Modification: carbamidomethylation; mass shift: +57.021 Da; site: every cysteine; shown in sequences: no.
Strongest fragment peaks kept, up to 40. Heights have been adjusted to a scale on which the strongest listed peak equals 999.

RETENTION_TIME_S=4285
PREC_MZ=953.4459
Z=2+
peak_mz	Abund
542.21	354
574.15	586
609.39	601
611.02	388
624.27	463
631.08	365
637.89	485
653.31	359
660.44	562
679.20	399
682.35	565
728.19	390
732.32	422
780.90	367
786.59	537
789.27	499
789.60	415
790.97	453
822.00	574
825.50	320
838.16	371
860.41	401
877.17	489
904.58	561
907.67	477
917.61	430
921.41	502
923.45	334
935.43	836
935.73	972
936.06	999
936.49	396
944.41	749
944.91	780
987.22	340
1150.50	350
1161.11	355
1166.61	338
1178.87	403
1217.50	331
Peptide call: IEITNSSWDAGTGEQAAR, probable
PTMs: none; Bonds covered: 4 of 17; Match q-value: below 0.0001; From protein: Dynein regulatory complex protein 12 (AB1Y20_010611, A0AB34IQ75); Species: Prymnesium parvum; Residues the ladder does not order: I1-D9, T12-G13, E14-R18
Interpreted peaks: 574.15 y5+, 732.32 y7+, 789.27 y8+, 860.41 y9+, 944.41 precursor-H2O++

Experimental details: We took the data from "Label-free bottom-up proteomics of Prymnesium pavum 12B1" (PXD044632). The material is from Prymnesium parvum. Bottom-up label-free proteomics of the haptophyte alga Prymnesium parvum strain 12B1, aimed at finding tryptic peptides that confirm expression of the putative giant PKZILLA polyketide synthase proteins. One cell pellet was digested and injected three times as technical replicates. Digestion of the proteins employed trypsin. Fragment spectra were generated by CID and measured on Orbitrap Fusion. Fragments were measured at unit resolution, so match them within 0.5 m/z.